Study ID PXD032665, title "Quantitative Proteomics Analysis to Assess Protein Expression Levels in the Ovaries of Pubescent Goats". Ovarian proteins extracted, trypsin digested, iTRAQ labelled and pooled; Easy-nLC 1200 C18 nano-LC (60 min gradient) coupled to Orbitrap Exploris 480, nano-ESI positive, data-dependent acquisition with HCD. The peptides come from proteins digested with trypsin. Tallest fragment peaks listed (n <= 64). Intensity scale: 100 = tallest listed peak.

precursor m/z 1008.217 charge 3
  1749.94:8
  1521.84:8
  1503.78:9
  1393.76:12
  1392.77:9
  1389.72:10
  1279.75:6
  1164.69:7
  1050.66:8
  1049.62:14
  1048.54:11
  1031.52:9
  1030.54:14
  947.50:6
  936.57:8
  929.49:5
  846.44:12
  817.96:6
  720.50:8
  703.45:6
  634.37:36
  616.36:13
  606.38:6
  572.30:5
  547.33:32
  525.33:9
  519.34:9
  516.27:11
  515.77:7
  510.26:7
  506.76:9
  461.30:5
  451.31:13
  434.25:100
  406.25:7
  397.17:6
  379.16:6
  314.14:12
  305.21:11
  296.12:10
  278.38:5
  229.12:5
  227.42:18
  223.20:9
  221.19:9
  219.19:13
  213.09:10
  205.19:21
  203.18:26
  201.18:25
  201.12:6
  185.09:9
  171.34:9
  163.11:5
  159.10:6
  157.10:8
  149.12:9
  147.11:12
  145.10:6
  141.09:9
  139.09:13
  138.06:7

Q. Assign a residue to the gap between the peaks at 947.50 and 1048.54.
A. The gap equals 101.04 and corresponds to threonine (T), which has a residue mass of 101.05.

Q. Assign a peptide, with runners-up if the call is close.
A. (+304.21)-EISPDTTLLDLQNNDISELRK(+304.21) (confidence 99%)

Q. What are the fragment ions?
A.
- 201.12: internal IS
- 229.12: internal LD
- 406.25: a1
- 434.25: b1
- 451.31: y1
- 519.34: a2
- 525.33: y6++
- 547.33: b2
- 606.38: a3
- 616.36: b3-H2O
- 634.37: b3
- 720.50: y3
- 846.44: b5
- 929.49: b6-H2O
- 936.57: y5
- 947.50: b6
- 1030.54: b7-H2O
- 1048.54: b7
- 1164.69: y7
- 1389.72: b10
- 1392.77: y9
- 1393.76: y9 M+1
- 1503.78: y10-NH3

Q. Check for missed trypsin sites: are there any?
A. Number missed: 1, directly after R20.

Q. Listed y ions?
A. y1, y3, y5, y6, y7 and y9.

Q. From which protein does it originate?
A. Biglycan (BGN, A0A452DTM3), residues 92 to 112.